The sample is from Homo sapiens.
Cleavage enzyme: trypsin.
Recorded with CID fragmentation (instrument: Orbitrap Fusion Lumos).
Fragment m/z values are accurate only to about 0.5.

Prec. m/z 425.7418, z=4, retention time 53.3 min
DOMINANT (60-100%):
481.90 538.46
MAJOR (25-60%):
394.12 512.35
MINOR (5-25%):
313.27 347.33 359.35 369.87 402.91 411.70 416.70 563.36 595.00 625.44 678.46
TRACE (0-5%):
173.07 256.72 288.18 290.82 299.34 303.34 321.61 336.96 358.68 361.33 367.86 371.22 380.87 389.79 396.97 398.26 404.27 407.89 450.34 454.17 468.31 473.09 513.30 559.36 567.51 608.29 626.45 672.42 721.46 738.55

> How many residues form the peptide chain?
13 residues long.

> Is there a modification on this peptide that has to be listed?
Yes. Present: a TMT 6/10/11-plex tag on the N-terminus.

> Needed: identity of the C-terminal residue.
It is arginine (R).

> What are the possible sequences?
(tmt)-PANILLDEHGHVR, almost certain

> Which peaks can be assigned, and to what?
481.90 y8^2
538.46 y9^2
512.35 b3
625.44 b4
369.87 b5^2
313.27 b4^2
595.00 y10^2
367.86 y6^2
303.34 y5^2
626.45 b4 M+1
468.31 y4
398.26 b2
513.30 b3 M+1
299.34 a1
450.34 y4-18

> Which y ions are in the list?
y4, y5, y6, y8, y9 and y10.